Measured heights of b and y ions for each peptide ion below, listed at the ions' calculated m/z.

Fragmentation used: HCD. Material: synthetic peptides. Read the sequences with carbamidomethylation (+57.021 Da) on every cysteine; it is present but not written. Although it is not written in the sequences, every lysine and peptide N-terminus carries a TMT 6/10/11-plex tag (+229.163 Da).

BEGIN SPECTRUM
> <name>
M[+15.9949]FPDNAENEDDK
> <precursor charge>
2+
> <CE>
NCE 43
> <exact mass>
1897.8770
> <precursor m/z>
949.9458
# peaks
1) 376.276, 100 [y1]
2) 377.206, 31 [b1]
3) 491.303, 46 [y2]
4) 524.274, 4 [b2]
5) 606.330, 16 [y3]
6) 735.372, 7 [y4]
7) 736.354, 2 [b4]
8) 849.415, 10 [y5]
9) 978.458, 4 [y6]
10) 1049.495, 4 [y7]
11) 1163.538, 5 [y8]
12) 1375.617, 3 [y10]
END SPECTRUM

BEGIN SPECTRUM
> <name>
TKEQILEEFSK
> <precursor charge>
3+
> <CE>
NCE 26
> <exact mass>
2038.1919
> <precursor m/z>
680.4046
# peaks
1) 331.218, 2 [b1]
2) 344.742, 3 [b2^2]
3) 376.276, 16 [y1]
4) 409.263, 24 [b3^2]
5) 463.308, 40 [y2]
6) 473.292, 32 [b4^2]
7) 491.276, 3 [y6^2]
8) 529.834, 66 [b5^2]
9) 586.376, 86 [b6^2]
10) 610.376, 50 [y3]
11) 650.897, 92 [b7^2]
12) 715.419, 100 [b8^2]
13) 739.419, 41 [y4]
14) 788.953, 45 [b9^2]
15) 817.518, 2 [b3]
16) 832.469, 18 [b10^2]
17) 854.998, 6 [y10^2]
18) 868.461, 42 [y5]
19) 945.577, 2 [b4]
20) 981.545, 31 [y6]
21) 1058.661, 4 [b5]
22) 1094.630, 7 [y7]
23) 1171.745, 3 [b6]
24) 1222.688, 5 [y8]
25) 1300.788, 1 [b7]
END SPECTRUM

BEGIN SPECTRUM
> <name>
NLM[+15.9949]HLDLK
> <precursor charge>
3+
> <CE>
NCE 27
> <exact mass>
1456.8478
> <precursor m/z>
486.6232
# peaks
1) 344.213, 2 [b1]
2) 359.239, 3 [y4^2]
3) 371.199, 100 [b4^2]
4) 376.276, 29 [y1]
5) 427.741, 35 [b5^2]
6) 457.297, 12 [b2]
7) 485.255, 57 [b6^2]
8) 489.360, 51 [y2]
9) 501.286, 1 [y6^2]
10) 541.797, 7 [b7^2]
11) 604.387, 90 [y3]
12) 717.471, 27 [y4]
13) 741.392, 14 [b4]
14) 854.530, 2 [y5]
END SPECTRUM

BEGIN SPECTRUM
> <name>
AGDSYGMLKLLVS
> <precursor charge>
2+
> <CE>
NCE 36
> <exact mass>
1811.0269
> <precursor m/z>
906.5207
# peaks
1) 205.118, 2 [y2]
2) 301.207, 24 [b1]
3) 358.229, 7 [b2]
4) 473.256, 95 [b3]
5) 560.288, 15 [b4]
6) 691.381, 100 [b9^2]
7) 723.351, 12 [b5]
8) 747.923, 98 [b10^2]
9) 780.373, 13 [b6]
10) 788.544, 13 [y5]
11) 804.465, 94 [b11^2]
12) 853.999, 42 [b12^2]
13) 901.628, 6 [y6]
14) 911.413, 18 [b7]
15) 1024.497, 14 [b8]
16) 1032.669, 1 [y7]
17) 1089.690, 5 [y8]
18) 1252.754, 2 [y9]
19) 1339.786, 11 [y10]
20) 1454.813, 3 [y11]
21) 1511.834, 2 [y12]
END SPECTRUM

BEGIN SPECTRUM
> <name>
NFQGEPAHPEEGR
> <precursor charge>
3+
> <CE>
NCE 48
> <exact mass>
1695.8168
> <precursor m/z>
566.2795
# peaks
1) 175.119, 26 [y1]
2) 232.140, 56 [y2]
3) 294.143, 5 [y5^2]
4) 344.213, 89 [b1]
5) 361.183, 37 [y3]
6) 362.672, 3 [y6^2]
7) 490.226, 17 [y4]
8) 491.282, 55 [b2]
9) 587.278, 100 [y5]
10) 619.340, 47 [b3]
11) 676.362, 48 [b4]
12) 724.337, 6 [y6]
13) 795.374, 5 [y7]
14) 805.404, 41 [b5]
15) 892.427, 8 [y8]
16) 902.457, 10 [b6]
17) 973.494, 3 [b7]
END SPECTRUM

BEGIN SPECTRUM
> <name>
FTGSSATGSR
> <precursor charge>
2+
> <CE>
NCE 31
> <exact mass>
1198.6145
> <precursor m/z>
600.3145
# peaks
1) 175.119, 81 [y1]
2) 262.151, 3 [y2]
3) 319.172, 14 [y3]
4) 377.239, 100 [b1]
5) 420.220, 12 [y4]
6) 478.286, 31 [b2]
7) 491.257, 5 [y5]
8) 535.308, 10 [b3]
9) 622.340, 17 [b4]
10) 665.321, 12 [y7]
11) 709.372, 29 [b5]
12) 722.343, 39 [y8]
13) 780.409, 44 [b6]
14) 823.390, 97 [y9]
15) 881.457, 37 [b7]
16) 938.478, 20 [b8]
17) 1025.510, 29 [b9]
END SPECTRUM

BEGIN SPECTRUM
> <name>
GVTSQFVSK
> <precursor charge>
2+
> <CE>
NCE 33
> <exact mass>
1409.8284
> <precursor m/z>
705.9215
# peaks
1) 287.192, 39 [b1]
2) 376.276, 58 [y1]
3) 386.260, 92 [b2]
4) 463.308, 100 [y2]
5) 487.308, 48 [b3]
6) 562.376, 51 [y3]
7) 574.340, 31 [b4]
8) 702.398, 60 [b5]
9) 709.445, 56 [y4]
10) 837.503, 18 [y5]
11) 849.467, 47 [b6]
12) 924.535, 32 [y6]
13) 948.535, 42 [b7]
14) 1025.583, 45 [y7]
15) 1035.567, 15 [b8]
16) 1124.651, 8 [y8]
END SPECTRUM

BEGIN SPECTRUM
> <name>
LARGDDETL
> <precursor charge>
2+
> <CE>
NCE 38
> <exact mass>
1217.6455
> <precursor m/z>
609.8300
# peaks
1) 132.102, 8 [y1]
2) 233.150, 12 [y2]
3) 314.211, 1 [b4^2]
4) 343.254, 7 [b1]
5) 371.724, 38 [b5^2]
6) 414.291, 7 [b2]
7) 429.238, 100 [b6^2]
8) 493.759, 23 [b7^2]
9) 544.283, 12 [b8^2]
10) 857.468, 4 [b6]
11) 876.406, 4 [y8]
12) 986.510, 2 [b7]
END SPECTRUM